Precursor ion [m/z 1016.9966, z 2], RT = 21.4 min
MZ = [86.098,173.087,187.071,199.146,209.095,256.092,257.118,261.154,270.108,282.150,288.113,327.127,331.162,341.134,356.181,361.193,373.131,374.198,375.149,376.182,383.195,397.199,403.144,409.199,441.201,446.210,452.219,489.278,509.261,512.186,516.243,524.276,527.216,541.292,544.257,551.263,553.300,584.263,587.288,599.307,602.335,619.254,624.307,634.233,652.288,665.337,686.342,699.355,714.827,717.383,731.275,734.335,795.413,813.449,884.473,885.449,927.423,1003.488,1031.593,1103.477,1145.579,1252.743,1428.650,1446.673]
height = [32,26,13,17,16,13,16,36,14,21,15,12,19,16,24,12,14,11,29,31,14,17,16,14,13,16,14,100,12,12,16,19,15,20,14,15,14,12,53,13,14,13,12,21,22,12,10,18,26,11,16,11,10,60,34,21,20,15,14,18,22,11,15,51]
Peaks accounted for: L/I immonium 86.10, AT internal 173.09, DA internal 187.07, y2 261.15, DAT-H2O internal 270.11, b3-H2O 282.15, DAT internal 288.11, DATS internal 375.15, y3 376.18, b4-H2O 383.20, y4 489.28, PNILD internal 553.30, b6 587.29, y5 602.34, y13-H2O++ 686.34, y6-NH3 699.36, y14-H2O++ 714.83, y7-H2O 795.41, y7 813.45, y8 884.47, b10-H2O 927.42, y9 1031.59, y11 1145.58, y14-H2O 1428.65, y14 1446.67
Top hit: LDATSVGDEGGFAPNILDNK
How sure: 90%
PTMs: none; Formula: C87H137N23O33; Backbone bonds with an ion: 9 of 19; Protein match: Enolase (LOC552678, A0A7M7SRI2); Residues: 203-222; Protein's organism: Apis mellifera

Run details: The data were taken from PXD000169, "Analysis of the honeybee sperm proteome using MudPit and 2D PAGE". The sample material stems from Apis mellifera. Conditions of this sample: material: sperm; time: adult male, 2-3 weeks after emergence; method: MudPIT, strong cation exchange then C18, Agilent QTOF. Digestion protease: trypsin.